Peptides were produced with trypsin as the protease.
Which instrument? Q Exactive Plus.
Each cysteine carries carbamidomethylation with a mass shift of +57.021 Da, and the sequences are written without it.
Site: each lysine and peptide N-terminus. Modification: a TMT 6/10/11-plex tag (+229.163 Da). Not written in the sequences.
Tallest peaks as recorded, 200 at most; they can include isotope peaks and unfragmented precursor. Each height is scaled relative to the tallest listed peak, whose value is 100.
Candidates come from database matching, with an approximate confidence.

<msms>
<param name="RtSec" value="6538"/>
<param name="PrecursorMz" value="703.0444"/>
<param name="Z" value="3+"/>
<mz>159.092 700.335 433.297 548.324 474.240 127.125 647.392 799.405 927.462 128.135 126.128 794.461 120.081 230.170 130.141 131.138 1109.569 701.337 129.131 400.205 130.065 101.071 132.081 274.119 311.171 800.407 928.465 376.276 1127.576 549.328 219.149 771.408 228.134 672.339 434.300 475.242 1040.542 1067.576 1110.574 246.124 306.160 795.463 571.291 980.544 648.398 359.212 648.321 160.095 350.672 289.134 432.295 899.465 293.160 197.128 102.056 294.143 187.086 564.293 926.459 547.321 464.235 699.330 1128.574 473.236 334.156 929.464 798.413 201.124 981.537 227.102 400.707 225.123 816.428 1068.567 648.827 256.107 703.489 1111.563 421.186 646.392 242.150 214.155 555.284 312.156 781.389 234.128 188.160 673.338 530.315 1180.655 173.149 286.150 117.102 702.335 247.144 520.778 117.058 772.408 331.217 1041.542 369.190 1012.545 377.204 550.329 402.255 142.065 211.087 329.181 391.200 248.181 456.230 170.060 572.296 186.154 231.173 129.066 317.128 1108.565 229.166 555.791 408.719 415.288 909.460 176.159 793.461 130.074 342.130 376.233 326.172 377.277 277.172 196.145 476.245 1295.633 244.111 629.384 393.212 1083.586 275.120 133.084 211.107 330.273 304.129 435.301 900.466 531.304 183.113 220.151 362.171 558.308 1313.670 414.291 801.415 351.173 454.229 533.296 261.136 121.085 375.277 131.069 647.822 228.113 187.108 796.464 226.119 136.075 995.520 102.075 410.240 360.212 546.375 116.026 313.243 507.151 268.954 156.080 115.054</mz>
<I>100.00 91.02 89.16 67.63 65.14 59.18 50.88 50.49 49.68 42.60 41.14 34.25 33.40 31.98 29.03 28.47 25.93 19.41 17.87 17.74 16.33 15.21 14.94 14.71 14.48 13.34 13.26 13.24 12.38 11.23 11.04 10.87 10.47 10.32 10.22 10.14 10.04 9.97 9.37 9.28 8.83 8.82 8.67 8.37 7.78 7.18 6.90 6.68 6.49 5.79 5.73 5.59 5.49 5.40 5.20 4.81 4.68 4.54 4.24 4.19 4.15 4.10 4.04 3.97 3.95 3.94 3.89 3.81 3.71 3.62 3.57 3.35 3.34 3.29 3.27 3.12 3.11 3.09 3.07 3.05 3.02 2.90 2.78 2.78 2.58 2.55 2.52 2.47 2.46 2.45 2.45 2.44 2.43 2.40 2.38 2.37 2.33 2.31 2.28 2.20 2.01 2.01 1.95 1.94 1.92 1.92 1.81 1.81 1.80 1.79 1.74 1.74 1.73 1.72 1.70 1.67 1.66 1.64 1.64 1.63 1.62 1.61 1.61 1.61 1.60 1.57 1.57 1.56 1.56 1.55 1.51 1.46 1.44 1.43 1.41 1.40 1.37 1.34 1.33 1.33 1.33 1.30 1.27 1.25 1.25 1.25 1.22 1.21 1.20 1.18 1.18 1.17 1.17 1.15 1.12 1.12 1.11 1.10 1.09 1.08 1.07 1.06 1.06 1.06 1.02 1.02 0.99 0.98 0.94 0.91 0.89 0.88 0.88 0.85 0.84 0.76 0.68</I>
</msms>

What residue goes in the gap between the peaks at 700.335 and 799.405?
Here the gap is 99.070, a match for valine (V) with its residue mass of 99.068.

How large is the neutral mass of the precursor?
2106.111 Da, where the mass equals 3 times (m/z − 1.00728).

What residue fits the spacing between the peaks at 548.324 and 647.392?
The distance between the peaks is 99.068, which fits the residue mass of valine (V), 99.068.

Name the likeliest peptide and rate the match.
EDPEVQISWFVDGK [high, 99%]

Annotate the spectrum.
376.28 -> y1; 433.30 -> y2; 548.32 -> y3; 647.39 -> y4; 794.46 -> y5; 980.54 -> y6; 1067.58 -> y7; 1180.66 -> y8; 359.21 -> b1; 474.24 -> b2; 571.29 -> b3; 700.34 -> b4; 799.41 -> b5; 927.46 -> b6; 1040.54 -> b7; 1127.58 -> b8; 415.29 -> y2-H2O; 530.32 -> y3-H2O; 629.38 -> y4-H2O; 456.23 -> b2-H2O; 781.39 -> b5-H2O; 909.46 -> b6-H2O; 1109.57 -> b8-H2O; 331.22 -> a1; 672.34 -> a4; 771.41 -> a5; 899.47 -> a6; 1012.55 -> a7; 183.11 -> int IS-H2O; 201.12 -> int IS; 214.16 -> int QI-CO; 219.15 -> int FV-CO; 227.10 -> int PE; 228.13 -> int VQ; 242.15 -> int QI; 246.12 -> int SW-CO; 247.14 -> int FV; 256.11 -> int SW-H2O; 274.12 -> int SW; 306.16 -> int WF-CO; 311.17 -> int QIS-H2O; 326.17 -> int PEV; 329.18 -> int QIS; 334.16 -> int WF; 342.13 -> int DPE; 362.17 -> int FVD; 421.19 -> int SWF; 454.23 -> int PEVQ; 101.07 -> Q immonium; 102.06 -> E immonium; 120.08 -> F immonium; 159.09 -> W immonium; 230.17 -> intact tag; 126.13 -> reporter ion; 127.13 -> reporter ion; 128.14 -> reporter ion; 129.13 -> reporter ion; 130.14 -> reporter ion; 131.14 -> reporter ion; 102.08 -> Q immonium iso1; 121.09 -> F immonium iso1; 160.10 -> W immonium iso1; 220.15 -> int FV-CO iso1; 231.17 -> intact tag iso1; 275.12 -> int SW iso1; 360.21 -> b1 iso1; 377.28 -> y1 iso1; 434.30 -> y2 iso1; 435.30 -> y2 iso2; 475.24 -> b2 iso1; 476.25 -> b2 iso2; 549.33 -> y3 iso1; 550.33 -> y3 iso2; 572.30 -> b3 iso1; 648.40 -> y4 iso1; 673.34 -> a4 iso1; 701.34 -> b4 iso1; 702.34 -> b4 iso2; 772.41 -> a5 iso1; 795.46 -> y5 iso1; 796.46 -> y5 iso2; 800.41 -> b5 iso1; 801.42 -> b5 iso2; 900.47 -> a6 iso1; 928.47 -> b6 iso1; 929.46 -> b6 iso2; 1041.54 -> b7 iso1; 1110.57 -> b8-H2O iso1; 1128.57 -> b8 iso1

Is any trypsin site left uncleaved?
No missed cleavages.

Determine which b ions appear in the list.
b1, b2, b3, b4, b5, b6, b7 and b8.

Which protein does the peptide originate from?
Ig-like domain-containing protein (A0A8C0M9A5), residues 352 to 365; it is shared, with other genes numbering 26.